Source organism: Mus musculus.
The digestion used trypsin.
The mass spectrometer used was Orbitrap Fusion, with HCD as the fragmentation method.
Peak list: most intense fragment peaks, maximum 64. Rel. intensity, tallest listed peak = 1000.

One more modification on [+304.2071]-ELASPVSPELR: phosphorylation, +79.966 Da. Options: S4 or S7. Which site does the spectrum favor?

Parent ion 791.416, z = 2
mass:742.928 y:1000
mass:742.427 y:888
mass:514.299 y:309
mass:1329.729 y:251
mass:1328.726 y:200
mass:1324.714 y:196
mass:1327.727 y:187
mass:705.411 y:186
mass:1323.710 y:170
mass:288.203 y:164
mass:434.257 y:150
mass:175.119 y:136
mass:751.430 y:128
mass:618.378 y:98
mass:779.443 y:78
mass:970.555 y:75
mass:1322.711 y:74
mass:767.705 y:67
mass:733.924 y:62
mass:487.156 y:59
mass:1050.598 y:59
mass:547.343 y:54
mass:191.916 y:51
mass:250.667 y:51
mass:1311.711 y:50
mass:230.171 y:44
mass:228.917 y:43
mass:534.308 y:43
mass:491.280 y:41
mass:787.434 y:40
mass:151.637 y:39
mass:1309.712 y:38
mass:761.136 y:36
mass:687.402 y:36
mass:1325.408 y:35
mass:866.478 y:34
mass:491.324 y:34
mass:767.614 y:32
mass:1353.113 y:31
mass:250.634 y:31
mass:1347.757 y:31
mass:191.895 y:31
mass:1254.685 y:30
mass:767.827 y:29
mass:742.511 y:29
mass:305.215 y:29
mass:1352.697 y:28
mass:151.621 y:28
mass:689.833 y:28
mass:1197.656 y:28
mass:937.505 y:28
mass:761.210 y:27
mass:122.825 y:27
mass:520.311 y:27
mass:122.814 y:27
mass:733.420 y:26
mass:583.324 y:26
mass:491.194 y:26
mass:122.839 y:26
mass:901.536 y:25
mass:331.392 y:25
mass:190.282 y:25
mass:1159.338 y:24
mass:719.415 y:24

Supporting ion data: b4 at 705.411 and b6 at 901.536. Fit: S7, not S4. The site turns out to be S7: [+304.2071]-ELASPVS[+79.9663]PELR.

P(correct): 99%
Marked peaks: y1 at 175.119, y2 at 288.203, intact tag at 305.215, b1 at 434.257, y4 at 514.299, b2 at 547.343, y5-H3PO4 at 583.324, b3 at 618.378, b4-H2O at 687.402, b4 at 705.411, precursor-H3PO4++ at 742.427, precursor-H3PO4++ isotope at 742.928, y7-H3PO4 at 779.443, y8-H3PO4 at 866.478, b6 at 901.536, y9-H3PO4 at 937.505, b7-H3PO4 at 970.555, y10-H3PO4 at 1050.598